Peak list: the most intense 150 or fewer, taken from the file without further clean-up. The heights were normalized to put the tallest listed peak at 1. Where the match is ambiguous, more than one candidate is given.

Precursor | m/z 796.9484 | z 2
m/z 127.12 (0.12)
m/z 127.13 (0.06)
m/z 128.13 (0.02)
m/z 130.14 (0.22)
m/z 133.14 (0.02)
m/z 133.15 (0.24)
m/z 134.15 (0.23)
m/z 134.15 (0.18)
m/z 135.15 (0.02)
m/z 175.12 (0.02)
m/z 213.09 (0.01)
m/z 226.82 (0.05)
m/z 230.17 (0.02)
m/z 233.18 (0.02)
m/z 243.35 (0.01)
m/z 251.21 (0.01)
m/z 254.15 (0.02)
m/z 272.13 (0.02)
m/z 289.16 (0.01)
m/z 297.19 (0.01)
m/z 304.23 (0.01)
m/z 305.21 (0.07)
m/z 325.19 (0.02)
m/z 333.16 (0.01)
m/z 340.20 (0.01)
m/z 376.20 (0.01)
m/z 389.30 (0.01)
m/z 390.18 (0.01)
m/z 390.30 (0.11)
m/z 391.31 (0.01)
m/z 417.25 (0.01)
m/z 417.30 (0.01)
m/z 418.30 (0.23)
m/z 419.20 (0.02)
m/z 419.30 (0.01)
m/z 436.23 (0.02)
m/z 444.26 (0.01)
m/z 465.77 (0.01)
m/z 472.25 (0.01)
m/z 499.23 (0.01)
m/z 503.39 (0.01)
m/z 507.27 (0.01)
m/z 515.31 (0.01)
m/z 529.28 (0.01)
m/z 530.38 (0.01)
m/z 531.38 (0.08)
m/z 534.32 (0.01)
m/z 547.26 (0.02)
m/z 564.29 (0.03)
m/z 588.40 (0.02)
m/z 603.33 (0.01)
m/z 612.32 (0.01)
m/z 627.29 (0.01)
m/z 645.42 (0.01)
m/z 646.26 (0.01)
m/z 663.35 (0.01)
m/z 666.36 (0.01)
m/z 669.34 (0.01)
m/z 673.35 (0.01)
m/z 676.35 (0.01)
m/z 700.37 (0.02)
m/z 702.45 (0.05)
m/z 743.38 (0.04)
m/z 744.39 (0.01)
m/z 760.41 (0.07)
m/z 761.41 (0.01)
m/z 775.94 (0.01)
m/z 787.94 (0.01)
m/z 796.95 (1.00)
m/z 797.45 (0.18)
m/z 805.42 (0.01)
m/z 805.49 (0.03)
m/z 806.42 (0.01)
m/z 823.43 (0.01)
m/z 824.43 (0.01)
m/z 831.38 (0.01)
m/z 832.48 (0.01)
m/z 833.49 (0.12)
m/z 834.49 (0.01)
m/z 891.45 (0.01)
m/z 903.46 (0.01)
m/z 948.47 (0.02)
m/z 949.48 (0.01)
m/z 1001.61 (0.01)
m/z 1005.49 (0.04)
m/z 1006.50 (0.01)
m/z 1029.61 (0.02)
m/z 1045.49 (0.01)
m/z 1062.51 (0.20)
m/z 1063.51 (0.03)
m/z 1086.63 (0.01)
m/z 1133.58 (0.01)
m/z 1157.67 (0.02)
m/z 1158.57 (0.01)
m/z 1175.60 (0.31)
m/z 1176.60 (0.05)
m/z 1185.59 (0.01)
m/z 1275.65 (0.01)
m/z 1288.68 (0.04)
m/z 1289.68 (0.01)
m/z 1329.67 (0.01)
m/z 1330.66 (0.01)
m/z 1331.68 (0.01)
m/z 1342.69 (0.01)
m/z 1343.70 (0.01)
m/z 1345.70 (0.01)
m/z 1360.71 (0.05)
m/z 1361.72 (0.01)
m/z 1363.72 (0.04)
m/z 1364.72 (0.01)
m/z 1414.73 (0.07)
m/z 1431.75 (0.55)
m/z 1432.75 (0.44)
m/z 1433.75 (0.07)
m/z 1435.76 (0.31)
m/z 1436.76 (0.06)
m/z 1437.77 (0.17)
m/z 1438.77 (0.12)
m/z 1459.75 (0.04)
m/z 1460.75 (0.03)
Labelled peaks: y1 +R 175.12, y3 +GG 289.16, y4 +F 436.23, y5 +A 507.27, y6 +G 564.29, y7 +V 663.35, y8 +P 760.41, y9 +M 891.45, y10 +G 948.47, y11 +G 1005.49, y12 +G 1062.51, y13 +I 1175.60, b1 +[+304.2071]-I 418.30, b2 +I 531.38, b3 +G 588.40, b4 +G 645.42, b5 +G 702.45, b6 +M 833.49, b8 +PV 1029.61, b9 +G 1086.63, b10 +A 1157.67, y3-NH3 272.13, y4-NH3 419.20, y6-NH3 547.26, y8-NH3 743.38, y12-NH3 1045.49, y13-NH3 1158.57, a1 390.30, a2 503.39, a6 805.49, a8 1001.61, precursor-H2O²⁺ 787.94, precursor²⁺ 796.95, int(PVG) 254.15, int(PVGA) 325.19, int(GAFG) 333.16, int(PVGAF) 472.25, int(PVGAFG) 529.28, tag ion 305.21, reporter 127.12, reporter 127.13, reporter 128.13, reporter 130.14, reporter 133.14, reporter 133.15, reporter 134.15, reporter 134.15, reporter 135.15, a1 M+1 391.31, b1 M+1 419.30, y8-NH3 M+1 744.39, y8 M+1 761.41, precursor²⁺ M+1 797.45, b6 M+1 834.49, y10 M+1 949.48, y11 M+1 1006.50, y12 M+1 1063.51, y13 M+1 1176.60
Plausible peptides:
* [+304.2071]-IIGGGMPVGAFGGR	confident
Mods: a TMTpro tag on the N-terminus | Chemical formula: C65[13C]7H118N18[15N]2O18S | Calculated mass: 1591.8829 Da | Matched intensity: 64% | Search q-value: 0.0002 | Neutral mass: 1591.882 Da | Order not shown by the fragments: none

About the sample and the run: Proteins were cut into peptides with trypsin. Source instrument: Orbitrap Fusion Lumos.